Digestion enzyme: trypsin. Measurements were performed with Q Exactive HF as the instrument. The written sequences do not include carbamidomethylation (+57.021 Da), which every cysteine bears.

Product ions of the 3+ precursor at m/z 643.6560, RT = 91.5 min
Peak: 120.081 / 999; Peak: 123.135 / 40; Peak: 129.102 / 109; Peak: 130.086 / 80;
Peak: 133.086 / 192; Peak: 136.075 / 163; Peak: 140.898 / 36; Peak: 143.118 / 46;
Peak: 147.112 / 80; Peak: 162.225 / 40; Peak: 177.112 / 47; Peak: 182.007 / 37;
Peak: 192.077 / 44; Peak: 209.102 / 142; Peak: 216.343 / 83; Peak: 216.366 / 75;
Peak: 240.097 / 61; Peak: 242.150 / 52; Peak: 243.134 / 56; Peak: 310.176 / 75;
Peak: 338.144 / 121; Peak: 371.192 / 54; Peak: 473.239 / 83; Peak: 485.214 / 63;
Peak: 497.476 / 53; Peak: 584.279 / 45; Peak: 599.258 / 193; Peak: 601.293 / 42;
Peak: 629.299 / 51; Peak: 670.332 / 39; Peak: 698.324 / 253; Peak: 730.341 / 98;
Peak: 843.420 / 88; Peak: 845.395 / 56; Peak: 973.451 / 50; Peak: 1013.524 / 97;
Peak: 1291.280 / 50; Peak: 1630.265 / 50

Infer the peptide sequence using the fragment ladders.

Neutral mass 1927.946 Da (precursor m/z 643.6560, 3+).

y ions, from the C-terminus, starting at water plus a proton (19.018):
y1 147.112: +128.094 = K
y2 310.176: +163.064 = Y
y3 473.239: +163.063 = Y
y4 601.293: +128.054 = Q
y5 730.341: +129.048 = E
y6 843.420: +113.079 = L/I
y8 1013.524: +170.104 = a gap consistent with A + V, or G + L/I
MH+ exceeds the last y ion by 915.43, corresponding to unidentified residues

b ladder, starting at 1.007 for a proton, read from the N-terminus:
b2 209.102: +208.095 = a gap consistent with A + H
b3 338.144: +129.042 = E
b4 485.214: +147.070 = F
b5 599.258: +114.044 = N
b6 698.324: +99.066 = V
b7 845.395: +147.071 = F
b(n) 973.451: +128.056 = a gap consistent with Q, or A + G

From b 845.395, y 1013.524 and the neutral mass: 71.04 = A
From b 973.451, y 1013.524 and the neutral mass: 57.01 = G
From b 973.451, y 843.420 and the neutral mass: 113.09 = L/I

What the steps support is <gap 208.095>EFNVFAGLLEQYYK; they leave the rest open. Mass does not tell L from I, so L stands for either.

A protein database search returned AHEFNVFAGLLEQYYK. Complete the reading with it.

Gap 208.095 -> AH (208.096)
Total: 1927.947 Da calculated, 1927.946 Da from the precursor.

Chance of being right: 99%
What each peak is:
mz,ion
120.08,Imm-F
698.32,b6
599.26,b5
136.08,Imm-Y
209.10,b2
338.14,b3
129.10,y1-H2O
730.34,y5
1013.52,y8
843.42,y6
473.24,y3
130.09,y1-NH3
147.11,y1
310.18,y2
485.21,b4
845.40,b7
243.13,int. LE
371.19,int. LEQ
242.15,int. AGL
973.45,b9
584.28,y4-NH3
601.29,y4
670.33,a6